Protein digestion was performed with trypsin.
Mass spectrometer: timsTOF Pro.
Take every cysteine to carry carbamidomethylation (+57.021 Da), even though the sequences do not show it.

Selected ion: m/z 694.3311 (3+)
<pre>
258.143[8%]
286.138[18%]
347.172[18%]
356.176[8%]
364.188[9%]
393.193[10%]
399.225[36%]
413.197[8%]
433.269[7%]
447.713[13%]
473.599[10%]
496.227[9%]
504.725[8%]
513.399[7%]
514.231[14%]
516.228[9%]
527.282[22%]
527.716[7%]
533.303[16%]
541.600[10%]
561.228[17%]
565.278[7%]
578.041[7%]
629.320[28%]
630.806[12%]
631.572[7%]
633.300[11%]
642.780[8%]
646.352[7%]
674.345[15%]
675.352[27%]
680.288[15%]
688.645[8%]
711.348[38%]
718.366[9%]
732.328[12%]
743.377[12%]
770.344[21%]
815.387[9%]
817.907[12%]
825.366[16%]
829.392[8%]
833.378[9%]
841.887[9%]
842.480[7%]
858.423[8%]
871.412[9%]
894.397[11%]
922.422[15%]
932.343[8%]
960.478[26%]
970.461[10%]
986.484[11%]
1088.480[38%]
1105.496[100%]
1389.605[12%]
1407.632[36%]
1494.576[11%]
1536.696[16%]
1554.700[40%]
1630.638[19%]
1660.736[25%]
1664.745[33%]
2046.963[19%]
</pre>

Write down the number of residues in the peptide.
Length: 19 residues.

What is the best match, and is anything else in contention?
GDILQFSNTPNSNCTSLGR
Confidence: 99%
Runners-up: n/a

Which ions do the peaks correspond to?
  533.303 y5
  347.172 y6^2 +C
  894.397 y8 +SN
  447.713 y8^2
  504.725 y9^2 +N
  1105.496 y10 +P
  1407.632 y13 +SNT
  1554.700 y14 +F
  841.887 y15^2 +Q
  286.138 b3 +GDI
  399.225 b4 +L
  527.282 b5 +Q
  674.345 b6 +F
  1088.480 y10-17
  1389.605 y13-18
  1536.696 y14-18
  1664.745 y15-18
  833.378 y15-17^2
  743.377 b7-18
  258.143 a3
  646.352 a6
  688.645 prec-17^3

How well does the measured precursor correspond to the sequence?
theoretical_mz=694.3287; error=+3.4 ppm.

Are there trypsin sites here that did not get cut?
Count: 0.

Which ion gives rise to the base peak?
The peak at m/z 1105.496 is y10: the last 10 residues (PNSNCTSLGR), charge 1+.

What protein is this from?
L,D-transpeptidase catalytic domain (SAMN05444388_104386, A0A1M5N2Y1), residues 99 to 117.